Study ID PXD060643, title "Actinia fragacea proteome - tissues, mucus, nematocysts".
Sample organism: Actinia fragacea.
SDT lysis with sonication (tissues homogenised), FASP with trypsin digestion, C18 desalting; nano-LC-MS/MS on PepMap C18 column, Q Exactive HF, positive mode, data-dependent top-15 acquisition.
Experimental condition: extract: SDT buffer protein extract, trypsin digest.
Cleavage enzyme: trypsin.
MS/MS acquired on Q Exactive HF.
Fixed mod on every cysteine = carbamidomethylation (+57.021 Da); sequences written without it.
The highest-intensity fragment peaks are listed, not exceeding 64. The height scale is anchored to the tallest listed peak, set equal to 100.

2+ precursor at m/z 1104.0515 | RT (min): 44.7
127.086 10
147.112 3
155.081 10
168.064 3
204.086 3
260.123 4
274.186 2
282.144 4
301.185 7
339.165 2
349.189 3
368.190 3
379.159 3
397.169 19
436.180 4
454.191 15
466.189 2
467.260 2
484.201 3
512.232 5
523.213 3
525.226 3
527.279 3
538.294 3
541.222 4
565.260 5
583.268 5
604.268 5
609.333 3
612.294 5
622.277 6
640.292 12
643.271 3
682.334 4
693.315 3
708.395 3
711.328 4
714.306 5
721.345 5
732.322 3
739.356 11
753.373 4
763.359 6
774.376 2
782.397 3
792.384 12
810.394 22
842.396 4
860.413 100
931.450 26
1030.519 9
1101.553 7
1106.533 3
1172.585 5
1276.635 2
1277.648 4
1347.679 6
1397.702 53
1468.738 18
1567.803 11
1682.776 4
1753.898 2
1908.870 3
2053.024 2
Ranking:
  GPPSDSVVAPQAAVAPPTSEMAK (high, 99%)
PTMs: none | Formula: C95H155N25O33S | Calculated mass: 2206.0940 Da | Explained intensity: 86% | Source protein: Piwi-like protein 1 (LOC116294737, A0A6P8HSQ4) | Location: 76-98 | Measured neutral mass: 2206.088 Da
Peak identities:
127.09 → a2+
147.11 → y1+
155.08 → b2+
282.14 → int(PPS)
339.17 → b4+
349.19 → y3+
368.19 → int(APQA)
397.17 → int(PPSD)
436.18 → b5-H2O+
454.19 → b5+
467.26 → int(PQAAV)
484.20 → int(PPSDS)
512.23 → int(PPTSE)
523.21 → b6-H2O+
538.29 → int(PQAAVA)
541.22 → b6+
565.26 → y5+
583.27 → int(PPSDSV)
612.29 → a7+
622.28 → b7-H2O+
640.29 → b7+
643.27 → int(PPTSEM)
721.35 → b8-H2O+
739.36 → b8+
763.36 → y7+
782.40 → a9+
792.38 → b9-H2O+
810.39 → b9+
842.40 → y8-H2O+
860.41 → y8+
931.45 → y9+
1030.52 → y10+
1101.55 → y11+
1106.53 → b12+
1172.59 → y12+
1276.64 → b14+
1277.65 → b14+ isotope
1347.68 → b15+
1397.70 → y14+
1468.74 → y15+
1567.80 → y16+
1753.90 → y18+
2053.02 → y21+